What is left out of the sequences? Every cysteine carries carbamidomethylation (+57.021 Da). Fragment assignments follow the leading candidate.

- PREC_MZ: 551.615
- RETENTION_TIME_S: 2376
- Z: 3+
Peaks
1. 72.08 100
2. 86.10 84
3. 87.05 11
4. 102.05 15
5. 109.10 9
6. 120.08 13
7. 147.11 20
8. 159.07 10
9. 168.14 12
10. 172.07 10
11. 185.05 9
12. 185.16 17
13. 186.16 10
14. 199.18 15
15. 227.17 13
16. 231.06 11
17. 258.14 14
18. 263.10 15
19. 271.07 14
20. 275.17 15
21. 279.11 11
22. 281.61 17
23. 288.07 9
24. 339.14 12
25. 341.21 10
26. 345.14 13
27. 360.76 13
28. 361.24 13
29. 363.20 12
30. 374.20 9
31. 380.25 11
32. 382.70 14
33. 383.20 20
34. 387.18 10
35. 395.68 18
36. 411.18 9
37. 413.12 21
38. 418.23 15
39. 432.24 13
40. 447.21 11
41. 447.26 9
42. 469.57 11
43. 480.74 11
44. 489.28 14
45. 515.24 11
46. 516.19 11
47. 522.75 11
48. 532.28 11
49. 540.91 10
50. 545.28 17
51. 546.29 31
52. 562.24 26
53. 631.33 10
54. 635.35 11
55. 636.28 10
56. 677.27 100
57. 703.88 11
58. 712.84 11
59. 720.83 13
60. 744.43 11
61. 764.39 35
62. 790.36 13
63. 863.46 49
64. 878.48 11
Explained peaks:
147.11,y1 +K
275.17,y2 +Q
447.21,y4 +GD
562.24,y5 +D
677.27,y6 +D
339.14,y6++
790.36,y7 +I
395.68,y7++
720.83,y13++
635.35,b6
764.39,b7 +E
382.70,b7++
863.46,b8 +V
432.24,b8++
546.29,b10++ +ID
258.14,y2-NH3
185.16,a2
72.08,imm V
86.10,imm L/I
Candidates, best first:
1. LVGHVEEVIDDGDQK - strong
Modified residues: none
Formula: C70H113N19O27
Observed mass: 1651.823 Da

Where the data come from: Material from Morus alba was analysed. The protease here was trypsin. Precursors were fragmented using CID; instrument: 6550 iFunnel Q-TOF LC/MS.